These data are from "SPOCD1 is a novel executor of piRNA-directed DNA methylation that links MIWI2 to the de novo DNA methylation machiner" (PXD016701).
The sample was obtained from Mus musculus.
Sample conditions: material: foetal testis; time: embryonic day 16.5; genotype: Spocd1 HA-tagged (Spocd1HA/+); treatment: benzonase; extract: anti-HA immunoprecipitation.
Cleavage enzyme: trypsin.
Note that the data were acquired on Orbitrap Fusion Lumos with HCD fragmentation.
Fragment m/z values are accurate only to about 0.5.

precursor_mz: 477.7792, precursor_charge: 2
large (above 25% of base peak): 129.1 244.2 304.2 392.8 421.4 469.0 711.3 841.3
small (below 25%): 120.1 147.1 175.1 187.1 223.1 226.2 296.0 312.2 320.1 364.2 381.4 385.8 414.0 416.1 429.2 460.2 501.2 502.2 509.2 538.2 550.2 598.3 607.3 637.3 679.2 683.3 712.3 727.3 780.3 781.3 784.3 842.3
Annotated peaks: 421.4 y7(2+); 244.2 y2; 129.1 y1-H2O; 841.3 y7; 711.3 b6; 392.8 y6(2+); 469.0 prec-H2O(2+); 226.2 y2-H2O; 637.3 y5; 429.2 b4-NH3; 120.1 imm(F); 842.3 y7 iso1; 147.1 y1; 683.3 a6; 712.3 b6 iso1; 509.2 y4; 784.3 y6
Best candidate: IGFKQHPK - 99%
Molecular formula: C45H71N13O10; Theoretical neutral mass: 953.5447 Da; Bonds covered: 6 of 7; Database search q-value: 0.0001; Observed mass: 953.544 Da